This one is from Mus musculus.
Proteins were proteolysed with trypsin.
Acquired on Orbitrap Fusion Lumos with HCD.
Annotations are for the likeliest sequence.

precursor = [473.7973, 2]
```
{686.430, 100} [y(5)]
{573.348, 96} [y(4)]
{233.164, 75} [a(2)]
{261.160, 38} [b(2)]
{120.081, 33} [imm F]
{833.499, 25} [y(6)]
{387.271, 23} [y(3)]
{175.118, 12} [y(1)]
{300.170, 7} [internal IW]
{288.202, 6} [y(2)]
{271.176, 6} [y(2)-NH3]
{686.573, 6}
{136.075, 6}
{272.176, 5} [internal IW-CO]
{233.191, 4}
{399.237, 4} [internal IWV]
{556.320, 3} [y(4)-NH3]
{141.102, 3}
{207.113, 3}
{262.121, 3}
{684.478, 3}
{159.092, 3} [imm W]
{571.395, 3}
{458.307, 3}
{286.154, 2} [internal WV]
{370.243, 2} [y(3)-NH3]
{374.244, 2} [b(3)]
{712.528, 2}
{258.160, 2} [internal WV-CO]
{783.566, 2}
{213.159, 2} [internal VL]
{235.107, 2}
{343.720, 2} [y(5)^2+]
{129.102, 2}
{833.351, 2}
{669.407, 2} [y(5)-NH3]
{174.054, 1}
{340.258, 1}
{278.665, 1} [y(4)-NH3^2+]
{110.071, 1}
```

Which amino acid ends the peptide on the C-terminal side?
Arginine, written R.

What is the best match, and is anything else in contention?
LFIWVLR (prob. 0.99)

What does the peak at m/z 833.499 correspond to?
m/z 833.499 is identified as y(6), representing the last 6 residues (FIWVLR), charge 1+.

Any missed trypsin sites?
Zero.

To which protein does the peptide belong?
GDP-L-fucose synthase (Gfus, P23591), residues 226 to 232.

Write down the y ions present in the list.
y1, y2, y3, y4, y5 and y6.